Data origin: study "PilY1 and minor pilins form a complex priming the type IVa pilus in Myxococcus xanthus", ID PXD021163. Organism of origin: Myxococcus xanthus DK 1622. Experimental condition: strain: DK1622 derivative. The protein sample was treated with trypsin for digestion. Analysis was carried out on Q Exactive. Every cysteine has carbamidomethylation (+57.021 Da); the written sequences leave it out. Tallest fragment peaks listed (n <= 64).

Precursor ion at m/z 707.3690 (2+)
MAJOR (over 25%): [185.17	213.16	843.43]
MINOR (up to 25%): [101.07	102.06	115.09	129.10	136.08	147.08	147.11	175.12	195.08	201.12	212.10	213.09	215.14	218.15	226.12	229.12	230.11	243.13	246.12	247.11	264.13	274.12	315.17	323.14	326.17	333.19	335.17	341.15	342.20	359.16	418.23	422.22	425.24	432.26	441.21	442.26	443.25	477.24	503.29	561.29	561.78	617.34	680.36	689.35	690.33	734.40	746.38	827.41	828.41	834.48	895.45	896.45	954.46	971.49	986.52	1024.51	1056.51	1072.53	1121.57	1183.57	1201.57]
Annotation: 101.07: imm. Q; 102.06: imm. E; 175.12: y_1; 185.17: a_2; 212.10: int. TQ-H2O; 213.16: b_2; 215.14: int. LE-CO; 226.12: int. QP; 230.11: int. TQ; 243.13: int. LE; 323.14: int. PEN-H2O; 333.19: y_3; 341.15: int. PEN; 342.20: b_3; 359.16: int. ETQ; 422.22: y_8++; 425.24: b_4-H2O; 432.26: y_4; 443.25: b_4; 477.24: y_9-H2O++; 503.29: y_5; 617.34: y_6; 746.38: y_7; 843.43: y_8; 954.46: y_9-NH3; 971.49: y_9; 1072.53: y_10; 1183.57: y_11-H2O; 1201.57: y_11
Peptide: VLETQPENAVASR
Estimated confidence: 0.99
PTMs: none; Elemental formula: C59H100N18O22; Calculated mass: 1412.7260 Da; Error: -1.8 ppm; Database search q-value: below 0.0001; Organism: Myxococcus xanthus; Neutral mass: 1412.723 Da